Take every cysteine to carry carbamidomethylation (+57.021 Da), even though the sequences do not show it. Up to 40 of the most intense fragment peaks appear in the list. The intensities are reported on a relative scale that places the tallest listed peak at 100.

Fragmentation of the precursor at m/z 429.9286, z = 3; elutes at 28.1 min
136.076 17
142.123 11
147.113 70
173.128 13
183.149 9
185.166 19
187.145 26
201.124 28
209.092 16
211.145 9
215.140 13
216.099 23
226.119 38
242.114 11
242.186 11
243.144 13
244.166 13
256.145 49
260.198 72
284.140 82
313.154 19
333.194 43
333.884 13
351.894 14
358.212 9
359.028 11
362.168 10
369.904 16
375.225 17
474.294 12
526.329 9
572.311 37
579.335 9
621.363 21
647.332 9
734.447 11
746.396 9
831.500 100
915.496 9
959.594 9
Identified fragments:
- 147.113: y(1)
- 260.198: y(2)
- 375.225: y(3)
- 474.294: y(4)
- 621.363: y(5)
- 734.447: y(6)
- 831.500: y(7)
- 959.594: y(8)
- 215.140: b(2)
- 242.186: y(2)-H2O
- 579.335: y(10)-NH3^2+
- 187.145: a(2)
- 358.212: internal-PIF
- 572.311: internal-PIFVD
Top hit: ITNKPIFVDLK
Confidence: 99%
Elemental formula: C61H102N14O16
Calculated mass: 1286.7598 Da
Precursor mass error: +3.2 ppm
Bonds covered: 9 of 10
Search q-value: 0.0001
Measured neutral mass: 1286.764 Da

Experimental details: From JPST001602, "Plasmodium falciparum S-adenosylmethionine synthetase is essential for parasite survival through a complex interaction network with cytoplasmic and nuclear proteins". Recorded for this sample: organism: Plasmodium falciparum; strain: NF54; extract: streptavidin pull-down of biotinylated proteins; method: nanoLC-MS/MS Orbitrap Exploris 480 DDA positive mode. The proteins underwent trypsin digestion. These are HCD spectra.